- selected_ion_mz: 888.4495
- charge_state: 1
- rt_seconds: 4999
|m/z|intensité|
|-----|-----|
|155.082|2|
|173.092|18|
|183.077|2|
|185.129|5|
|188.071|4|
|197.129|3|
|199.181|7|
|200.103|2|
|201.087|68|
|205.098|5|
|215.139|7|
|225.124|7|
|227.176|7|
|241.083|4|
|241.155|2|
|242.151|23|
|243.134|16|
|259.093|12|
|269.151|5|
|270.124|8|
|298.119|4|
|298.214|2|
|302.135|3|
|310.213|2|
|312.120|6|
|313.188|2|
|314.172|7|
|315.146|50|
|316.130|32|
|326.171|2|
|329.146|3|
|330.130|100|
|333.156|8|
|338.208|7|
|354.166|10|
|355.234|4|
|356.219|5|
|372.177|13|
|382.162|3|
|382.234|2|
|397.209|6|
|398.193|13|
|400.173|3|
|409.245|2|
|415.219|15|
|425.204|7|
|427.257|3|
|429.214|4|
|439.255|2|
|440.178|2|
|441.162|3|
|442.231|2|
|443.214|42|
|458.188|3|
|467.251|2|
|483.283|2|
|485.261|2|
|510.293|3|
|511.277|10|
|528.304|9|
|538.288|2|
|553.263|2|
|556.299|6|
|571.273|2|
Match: AEELLQW [0.85]
Precursor error: +3.8 ppm | Matched intensity: 74% | Backbone bonds with an ion: 5 of 6 | Observed mass: 887.442 Da | Order taken from the database: A1-E2
Matched peaks: 205.098 -> y1; 333.156 -> y2; 201.087 -> b2; 330.130 -> b3; 443.214 -> b4; 556.299 -> b5; 315.146 -> y2-H2O; 425.204 -> b4-H2O; 538.288 -> b5-H2O; 173.092 -> a2; 302.135 -> a3; 415.219 -> a4; 528.304 -> a5; 199.181 -> int LL-CO; 215.139 -> int EL-CO; 225.124 -> int EL-H2O; 227.176 -> int LL; 241.083 -> int EE-H2O; 242.151 -> int LQ; 243.134 -> int EL; 259.093 -> int EE; 338.208 -> int ELL-H2O; 354.166 -> int EEL-H2O; 355.234 -> int LLQ; 356.219 -> int ELL; 372.177 -> int EEL; 485.261 -> int EELL

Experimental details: Source organism: Homo sapiens. Digestion protocol: none (no protease). Instrument used: Orbitrap Fusion.